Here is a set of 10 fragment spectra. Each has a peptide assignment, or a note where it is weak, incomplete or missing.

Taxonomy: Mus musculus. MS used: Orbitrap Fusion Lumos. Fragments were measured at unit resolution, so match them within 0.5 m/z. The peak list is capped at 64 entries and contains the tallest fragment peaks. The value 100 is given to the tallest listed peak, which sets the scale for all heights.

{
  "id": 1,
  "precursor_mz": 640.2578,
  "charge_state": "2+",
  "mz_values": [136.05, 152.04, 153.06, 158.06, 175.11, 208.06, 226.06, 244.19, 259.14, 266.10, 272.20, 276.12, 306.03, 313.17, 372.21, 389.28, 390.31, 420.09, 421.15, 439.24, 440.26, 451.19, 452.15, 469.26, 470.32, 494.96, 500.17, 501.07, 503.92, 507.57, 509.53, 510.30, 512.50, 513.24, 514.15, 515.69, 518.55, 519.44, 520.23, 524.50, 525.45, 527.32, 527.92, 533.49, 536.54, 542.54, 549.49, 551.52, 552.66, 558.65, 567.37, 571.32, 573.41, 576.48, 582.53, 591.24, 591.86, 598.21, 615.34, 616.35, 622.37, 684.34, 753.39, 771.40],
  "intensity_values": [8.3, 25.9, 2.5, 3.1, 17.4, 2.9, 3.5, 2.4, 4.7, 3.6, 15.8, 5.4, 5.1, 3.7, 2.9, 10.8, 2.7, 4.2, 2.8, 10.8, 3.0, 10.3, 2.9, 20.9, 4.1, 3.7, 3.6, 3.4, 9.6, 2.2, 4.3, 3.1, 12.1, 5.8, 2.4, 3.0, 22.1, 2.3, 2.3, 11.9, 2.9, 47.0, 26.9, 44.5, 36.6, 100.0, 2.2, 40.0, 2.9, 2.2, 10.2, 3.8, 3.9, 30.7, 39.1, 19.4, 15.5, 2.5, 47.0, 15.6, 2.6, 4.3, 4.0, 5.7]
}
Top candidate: not identified
Neutral mass: 1278.501 Da

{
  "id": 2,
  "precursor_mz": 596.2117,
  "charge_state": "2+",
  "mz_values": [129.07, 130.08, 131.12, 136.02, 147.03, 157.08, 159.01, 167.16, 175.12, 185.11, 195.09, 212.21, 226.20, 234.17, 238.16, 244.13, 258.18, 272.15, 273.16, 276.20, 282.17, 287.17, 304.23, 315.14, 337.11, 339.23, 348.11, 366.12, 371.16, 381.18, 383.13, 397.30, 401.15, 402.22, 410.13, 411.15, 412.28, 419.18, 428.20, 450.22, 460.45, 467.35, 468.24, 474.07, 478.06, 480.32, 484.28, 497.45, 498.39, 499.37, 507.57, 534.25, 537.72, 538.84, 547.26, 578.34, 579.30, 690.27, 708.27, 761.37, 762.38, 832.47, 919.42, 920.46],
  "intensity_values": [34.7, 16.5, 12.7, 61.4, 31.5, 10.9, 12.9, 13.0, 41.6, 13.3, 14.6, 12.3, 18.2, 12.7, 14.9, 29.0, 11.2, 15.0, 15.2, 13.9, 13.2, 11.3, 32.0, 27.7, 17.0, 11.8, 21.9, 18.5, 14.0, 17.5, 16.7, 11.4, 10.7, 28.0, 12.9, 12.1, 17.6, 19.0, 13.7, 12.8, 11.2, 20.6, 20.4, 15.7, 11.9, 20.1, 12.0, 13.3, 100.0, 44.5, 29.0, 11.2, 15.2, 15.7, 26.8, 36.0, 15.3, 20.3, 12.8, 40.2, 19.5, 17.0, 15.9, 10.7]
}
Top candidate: SSSAAS[Phospho]SDDER
ID confidence: about even, 50%
Could also be: SSSAASS[Phospho]DDER (less likely, 20%); SSS[Phospho]AASSDDER (less likely, 15%)
Neutral mass: 1190.409 Da
Ions assigned (first sequence):
m/z 175.12: y1+ or b2+
m/z 761.37: y7-H3PO4+
m/z 304.23: y2+
m/z 147.03: a2+
m/z 244.13: b3-H2O+
m/z 402.22: y3-NH3+
m/z 315.14: b4-H2O+
m/z 547.26: p-H3PO4++
m/z 690.27: y6-H3PO4+
m/z 762.38: y7-H3PO4+ isotope
m/z 419.18: y3+
m/z 832.47: y8-H3PO4+
m/z 919.42: y9-H3PO4+ or b10-H3PO4+
m/z 234.17: a3+
m/z 287.17: y2-NH3+
m/z 534.25: y4+
m/z 157.08: b2-H2O+ or y1-H2O+
m/z 401.15: y3-H2O+

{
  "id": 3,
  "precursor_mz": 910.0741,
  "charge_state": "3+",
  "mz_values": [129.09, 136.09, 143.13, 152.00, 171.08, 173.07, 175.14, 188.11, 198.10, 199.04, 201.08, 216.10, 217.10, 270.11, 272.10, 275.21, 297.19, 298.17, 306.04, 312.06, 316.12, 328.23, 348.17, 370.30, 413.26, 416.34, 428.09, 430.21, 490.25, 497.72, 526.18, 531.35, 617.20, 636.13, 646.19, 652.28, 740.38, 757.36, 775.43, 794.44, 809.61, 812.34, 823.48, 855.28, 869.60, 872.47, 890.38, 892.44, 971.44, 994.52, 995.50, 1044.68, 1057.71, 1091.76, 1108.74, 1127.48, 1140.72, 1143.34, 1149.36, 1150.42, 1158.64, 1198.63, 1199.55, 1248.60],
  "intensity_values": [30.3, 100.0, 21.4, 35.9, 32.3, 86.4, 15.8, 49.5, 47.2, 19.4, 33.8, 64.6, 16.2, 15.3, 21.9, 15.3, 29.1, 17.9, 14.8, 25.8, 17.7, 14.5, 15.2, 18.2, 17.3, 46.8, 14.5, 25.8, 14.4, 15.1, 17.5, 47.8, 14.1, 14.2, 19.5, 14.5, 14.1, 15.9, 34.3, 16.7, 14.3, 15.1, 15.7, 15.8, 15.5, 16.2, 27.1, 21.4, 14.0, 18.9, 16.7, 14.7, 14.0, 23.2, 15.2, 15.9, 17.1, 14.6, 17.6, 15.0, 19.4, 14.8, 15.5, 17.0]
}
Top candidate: no confident match
Neutral mass: 2727.200 Da

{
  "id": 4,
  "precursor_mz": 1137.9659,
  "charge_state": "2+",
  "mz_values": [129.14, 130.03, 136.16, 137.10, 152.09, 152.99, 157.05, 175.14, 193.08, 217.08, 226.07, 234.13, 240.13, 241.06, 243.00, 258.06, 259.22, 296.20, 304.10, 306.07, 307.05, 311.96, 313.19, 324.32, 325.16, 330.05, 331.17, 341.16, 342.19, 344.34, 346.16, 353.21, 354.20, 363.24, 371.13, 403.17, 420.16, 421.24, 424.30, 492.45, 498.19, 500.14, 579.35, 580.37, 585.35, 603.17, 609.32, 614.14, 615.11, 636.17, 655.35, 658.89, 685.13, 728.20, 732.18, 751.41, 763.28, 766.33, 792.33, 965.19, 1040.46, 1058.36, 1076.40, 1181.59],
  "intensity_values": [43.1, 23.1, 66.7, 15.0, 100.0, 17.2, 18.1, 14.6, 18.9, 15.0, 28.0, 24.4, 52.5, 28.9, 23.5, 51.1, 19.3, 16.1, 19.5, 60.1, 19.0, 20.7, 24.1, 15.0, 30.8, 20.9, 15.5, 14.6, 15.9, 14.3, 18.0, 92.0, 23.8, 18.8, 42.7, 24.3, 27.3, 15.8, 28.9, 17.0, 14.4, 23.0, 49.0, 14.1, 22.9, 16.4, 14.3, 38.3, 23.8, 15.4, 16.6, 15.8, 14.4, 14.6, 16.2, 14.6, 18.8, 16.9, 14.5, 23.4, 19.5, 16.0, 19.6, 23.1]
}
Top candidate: EQLAVNQVNSESDS[Phospho]DSEESK
ID confidence: more likely than not, 65%
Could also be: EQLAVNQVNSES[Phospho]DSDSEESK (less likely, 20%); EQLAVNQVNSESDSDS[Phospho]EESK (less likely, 10%)
Neutral mass: 2273.917 Da
Ions assigned (first sequence):
m/z 353.21: b3-H2O+
m/z 240.13: b2-H2O+
m/z 258.06: b2+
m/z 579.35: y5+
m/z 129.14: y1-H2O+
m/z 371.13: b3+
m/z 424.30: b4-H2O+
m/z 234.13: y2+
m/z 363.24: y3+
m/z 763.28: y7-H3PO4+
m/z 346.16: y3-NH3+
m/z 492.45: y4+
m/z 766.33: b7-NH3+
m/z 655.35: b6+
m/z 217.08: y2-NH3+
m/z 580.37: y5+ isotope

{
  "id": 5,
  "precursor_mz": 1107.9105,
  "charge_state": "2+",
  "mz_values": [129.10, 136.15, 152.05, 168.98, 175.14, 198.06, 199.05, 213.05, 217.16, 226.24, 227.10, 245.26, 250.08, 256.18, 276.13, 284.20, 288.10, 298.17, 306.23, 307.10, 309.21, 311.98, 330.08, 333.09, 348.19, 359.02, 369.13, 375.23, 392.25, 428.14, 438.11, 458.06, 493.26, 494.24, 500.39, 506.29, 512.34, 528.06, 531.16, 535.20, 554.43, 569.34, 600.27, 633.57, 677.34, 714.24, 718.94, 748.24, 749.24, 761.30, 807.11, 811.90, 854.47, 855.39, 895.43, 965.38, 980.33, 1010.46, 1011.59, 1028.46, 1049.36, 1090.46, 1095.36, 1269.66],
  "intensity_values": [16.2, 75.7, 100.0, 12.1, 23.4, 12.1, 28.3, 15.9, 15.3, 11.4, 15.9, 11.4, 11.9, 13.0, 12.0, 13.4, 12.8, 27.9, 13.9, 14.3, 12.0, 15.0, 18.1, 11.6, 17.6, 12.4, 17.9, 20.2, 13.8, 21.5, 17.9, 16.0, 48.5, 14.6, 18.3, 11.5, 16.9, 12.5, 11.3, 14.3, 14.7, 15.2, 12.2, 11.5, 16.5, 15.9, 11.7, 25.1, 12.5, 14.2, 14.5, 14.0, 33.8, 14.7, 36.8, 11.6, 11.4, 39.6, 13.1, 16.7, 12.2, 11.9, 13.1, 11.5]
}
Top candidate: no reliable match
Neutral mass: 2213.806 Da

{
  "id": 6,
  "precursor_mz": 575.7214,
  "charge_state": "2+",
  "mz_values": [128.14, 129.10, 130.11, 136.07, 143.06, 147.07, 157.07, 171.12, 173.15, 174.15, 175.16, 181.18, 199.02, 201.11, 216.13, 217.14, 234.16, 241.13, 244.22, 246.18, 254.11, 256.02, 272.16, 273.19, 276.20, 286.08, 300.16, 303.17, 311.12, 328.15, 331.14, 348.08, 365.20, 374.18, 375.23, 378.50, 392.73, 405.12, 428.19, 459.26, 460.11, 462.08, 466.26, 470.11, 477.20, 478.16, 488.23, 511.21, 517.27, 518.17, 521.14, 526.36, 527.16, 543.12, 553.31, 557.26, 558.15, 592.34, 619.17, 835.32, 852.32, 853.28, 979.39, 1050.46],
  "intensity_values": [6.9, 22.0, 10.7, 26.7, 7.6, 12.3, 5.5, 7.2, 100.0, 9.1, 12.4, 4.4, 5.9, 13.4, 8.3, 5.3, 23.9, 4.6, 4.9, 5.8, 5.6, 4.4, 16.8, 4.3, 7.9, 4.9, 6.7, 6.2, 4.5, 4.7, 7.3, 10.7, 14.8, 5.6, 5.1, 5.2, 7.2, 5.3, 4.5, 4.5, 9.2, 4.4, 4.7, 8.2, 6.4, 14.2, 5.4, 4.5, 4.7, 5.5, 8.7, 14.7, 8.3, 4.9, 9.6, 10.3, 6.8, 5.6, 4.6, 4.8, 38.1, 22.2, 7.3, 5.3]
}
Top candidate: TVDS[Phospho]DSTMSK
ID confidence: more likely than not, 75%
Could also be: TVDSDS[Phospho]TMSK (less likely, 20%)
Neutral mass: 1149.428 Da
Ions assigned (first sequence):
m/z 173.15: a2+
m/z 852.32: y8-H3PO4+
m/z 234.16: y2+
m/z 853.28: y8-H3PO4+ isotope
m/z 129.10: y1-H2O+
m/z 365.20: y3+
m/z 201.11: b2+
m/z 147.07: y1+
m/z 348.08: y3-NH3+
m/z 553.31: y5+
m/z 216.13: y2-H2O+
m/z 835.32: y7+
m/z 466.26: y4+

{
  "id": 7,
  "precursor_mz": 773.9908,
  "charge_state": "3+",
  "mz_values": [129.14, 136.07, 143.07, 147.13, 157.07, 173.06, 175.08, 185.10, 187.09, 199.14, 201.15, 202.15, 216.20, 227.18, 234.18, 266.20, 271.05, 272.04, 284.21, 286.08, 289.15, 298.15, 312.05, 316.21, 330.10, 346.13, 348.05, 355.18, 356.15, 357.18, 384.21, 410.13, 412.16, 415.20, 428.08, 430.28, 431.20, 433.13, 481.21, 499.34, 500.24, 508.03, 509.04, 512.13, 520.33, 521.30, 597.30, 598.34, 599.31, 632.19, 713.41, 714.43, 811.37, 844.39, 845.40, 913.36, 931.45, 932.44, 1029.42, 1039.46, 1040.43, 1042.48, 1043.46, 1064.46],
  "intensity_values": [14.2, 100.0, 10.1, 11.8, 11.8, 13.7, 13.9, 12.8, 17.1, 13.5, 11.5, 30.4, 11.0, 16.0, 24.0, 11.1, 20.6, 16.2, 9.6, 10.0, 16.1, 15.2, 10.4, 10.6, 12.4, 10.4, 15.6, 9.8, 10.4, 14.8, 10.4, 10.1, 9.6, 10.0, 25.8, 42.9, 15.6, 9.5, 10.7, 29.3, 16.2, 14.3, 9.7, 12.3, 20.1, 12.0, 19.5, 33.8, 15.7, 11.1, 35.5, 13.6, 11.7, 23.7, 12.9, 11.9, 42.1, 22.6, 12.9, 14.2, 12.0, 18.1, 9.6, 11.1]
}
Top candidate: SNSLDDSTEDVQSMDVS[Phospho]PVSK
ID confidence: almost certain, 99%
Could also be: n/a
Calculated mass: 2318.9461 Da
Cleavages seen: 10 of 20
Neutral mass: 2318.951 Da
Ions assigned:
m/z 430.28: y4+
m/z 931.45: y9-H3PO4+
m/z 713.41: y7-H3PO4+
m/z 598.34: y6-H3PO4+
m/z 202.15: b2+
m/z 499.34: y5-H3PO4+
m/z 234.18: y2+
m/z 932.44: y9-H3PO4+ isotope
m/z 597.30: y5+
m/z 289.15: b3+
m/z 599.31: y6-H3PO4+ isotope
m/z 431.20: y4+ isotope
m/z 129.14: y1-H2O+
m/z 714.43: y7-H3PO4+ isotope
m/z 1029.42: y9+
m/z 185.10: b2-NH3+
m/z 147.13: y1+
m/z 811.37: y7+
m/z 632.19: b6+
m/z 1064.46: b10+
m/z 316.21: y3-NH3+
m/z 384.21: b4-H2O+

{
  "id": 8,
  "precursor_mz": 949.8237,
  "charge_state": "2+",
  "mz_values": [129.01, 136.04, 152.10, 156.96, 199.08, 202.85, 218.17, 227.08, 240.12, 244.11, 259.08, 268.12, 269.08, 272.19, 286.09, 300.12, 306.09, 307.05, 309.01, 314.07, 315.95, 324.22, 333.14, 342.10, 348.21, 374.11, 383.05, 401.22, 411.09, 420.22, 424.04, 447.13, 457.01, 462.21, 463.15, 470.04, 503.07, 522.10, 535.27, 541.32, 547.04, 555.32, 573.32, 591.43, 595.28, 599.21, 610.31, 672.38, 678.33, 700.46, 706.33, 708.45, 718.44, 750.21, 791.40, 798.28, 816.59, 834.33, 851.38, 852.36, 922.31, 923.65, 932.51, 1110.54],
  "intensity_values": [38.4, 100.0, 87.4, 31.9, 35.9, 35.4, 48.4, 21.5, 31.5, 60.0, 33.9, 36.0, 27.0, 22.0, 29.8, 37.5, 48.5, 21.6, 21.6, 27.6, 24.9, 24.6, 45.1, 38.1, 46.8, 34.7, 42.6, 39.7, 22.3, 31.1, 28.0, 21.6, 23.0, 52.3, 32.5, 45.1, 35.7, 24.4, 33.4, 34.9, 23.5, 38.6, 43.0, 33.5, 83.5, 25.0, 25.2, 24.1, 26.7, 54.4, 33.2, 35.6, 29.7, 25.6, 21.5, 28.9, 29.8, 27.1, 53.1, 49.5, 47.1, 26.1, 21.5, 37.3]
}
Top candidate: unidentified
Neutral mass: 1897.633 Da

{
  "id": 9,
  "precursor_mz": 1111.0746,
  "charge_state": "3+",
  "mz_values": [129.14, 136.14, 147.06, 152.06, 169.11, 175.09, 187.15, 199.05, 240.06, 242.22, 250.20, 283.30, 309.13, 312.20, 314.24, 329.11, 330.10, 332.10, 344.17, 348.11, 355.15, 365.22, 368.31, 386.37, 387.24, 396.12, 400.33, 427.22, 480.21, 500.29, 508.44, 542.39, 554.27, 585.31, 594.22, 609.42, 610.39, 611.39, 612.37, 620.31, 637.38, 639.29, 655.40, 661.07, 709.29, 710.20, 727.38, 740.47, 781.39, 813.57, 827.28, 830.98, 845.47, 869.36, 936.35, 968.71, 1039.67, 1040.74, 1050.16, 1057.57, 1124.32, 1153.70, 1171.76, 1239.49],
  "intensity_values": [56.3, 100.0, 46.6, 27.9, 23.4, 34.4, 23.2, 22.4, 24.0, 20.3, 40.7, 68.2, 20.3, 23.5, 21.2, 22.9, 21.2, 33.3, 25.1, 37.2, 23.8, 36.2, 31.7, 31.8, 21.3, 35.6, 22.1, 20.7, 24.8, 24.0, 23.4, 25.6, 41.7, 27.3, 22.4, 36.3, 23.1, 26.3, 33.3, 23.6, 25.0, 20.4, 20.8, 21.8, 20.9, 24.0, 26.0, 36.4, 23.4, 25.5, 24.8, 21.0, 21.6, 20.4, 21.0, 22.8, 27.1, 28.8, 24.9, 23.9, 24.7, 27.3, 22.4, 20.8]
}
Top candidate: no confident match
Neutral mass: 3330.202 Da

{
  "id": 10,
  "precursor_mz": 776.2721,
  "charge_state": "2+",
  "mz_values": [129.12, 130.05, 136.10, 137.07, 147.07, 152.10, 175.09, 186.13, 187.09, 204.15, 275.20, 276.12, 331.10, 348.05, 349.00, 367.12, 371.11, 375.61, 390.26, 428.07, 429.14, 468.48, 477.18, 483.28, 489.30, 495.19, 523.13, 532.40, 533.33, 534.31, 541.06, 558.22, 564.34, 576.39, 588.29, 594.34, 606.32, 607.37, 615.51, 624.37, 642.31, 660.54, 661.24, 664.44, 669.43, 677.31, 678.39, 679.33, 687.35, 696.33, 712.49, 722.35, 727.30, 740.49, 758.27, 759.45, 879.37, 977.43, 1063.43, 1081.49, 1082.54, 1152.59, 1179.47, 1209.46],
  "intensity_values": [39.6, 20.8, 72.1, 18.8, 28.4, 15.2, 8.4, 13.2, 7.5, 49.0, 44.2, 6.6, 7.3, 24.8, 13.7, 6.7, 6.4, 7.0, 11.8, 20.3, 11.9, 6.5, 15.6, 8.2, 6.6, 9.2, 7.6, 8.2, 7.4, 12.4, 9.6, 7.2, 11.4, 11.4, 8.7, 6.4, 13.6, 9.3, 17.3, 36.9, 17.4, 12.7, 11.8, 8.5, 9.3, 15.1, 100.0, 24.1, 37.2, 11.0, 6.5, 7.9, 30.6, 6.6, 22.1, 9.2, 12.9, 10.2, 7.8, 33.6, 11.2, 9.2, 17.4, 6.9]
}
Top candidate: GS[Phospho]PRDS[Phospho]DAESDAGK
ID confidence: almost certain, 99%
Could also be: n/a
Calculated mass: 1550.5287 Da
Cleavages seen: 8 of 13
Neutral mass: 1550.530 Da
Ions assigned:
m/z 204.15: y2+
m/z 275.20: y3+
m/z 129.12: y1-H2O+
m/z 727.30: p-H3PO4++
m/z 147.07: y1+
m/z 1179.47: b11-H3PO4+
m/z 615.51: y12-H3PO4++ or y11++
m/z 477.18: y5+
m/z 677.31: y7+
m/z 606.32: y6+
m/z 186.13: y2-H2O+
m/z 390.26: y4+
m/z 977.43: b9-H3PO4+
m/z 495.19: b5-H3PO4+
m/z 588.29: y6-H2O+
m/z 664.44: y12++